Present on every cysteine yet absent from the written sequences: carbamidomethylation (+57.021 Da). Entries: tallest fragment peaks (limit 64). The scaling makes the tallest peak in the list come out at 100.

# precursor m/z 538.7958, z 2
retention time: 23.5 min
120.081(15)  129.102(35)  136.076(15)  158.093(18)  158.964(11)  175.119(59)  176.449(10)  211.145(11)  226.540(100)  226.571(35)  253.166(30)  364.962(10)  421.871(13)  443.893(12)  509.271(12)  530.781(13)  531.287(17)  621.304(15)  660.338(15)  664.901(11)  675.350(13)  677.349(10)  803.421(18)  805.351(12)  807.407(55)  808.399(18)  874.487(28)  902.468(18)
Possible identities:
- LRFEEQVR (firm, 99%)
Modifications: none
Monoisotopic mass: 1075.5774 Da
Error: -0.4 ppm
Cleavages seen: 5 of 7
Protein: Lysine--tRNA ligase (FOMPIDRAFT_1025114, S8DX32)
Protein positions: 503-510
Measured neutral mass: 1075.577 Da
Residues the ladder does not order: L1-R2, Q6-V7
Fragment ions: {"120.081": "immonium F", "158.093": "y1-NH3+", "175.119": "y1+", "253.166": "b2-NH3+", "531.287": "y4+", "660.338": "y5+", "675.350": "b5+", "807.407": "y6+", "874.487": "a7+", "902.468": "b7+"}

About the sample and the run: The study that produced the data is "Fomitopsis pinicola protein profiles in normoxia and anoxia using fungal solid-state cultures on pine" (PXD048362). Origin (species): Fomitopsis pinicola. Proteolysis was carried out with trypsin. Instrument for these spectra: Orbitrap Exploris 480.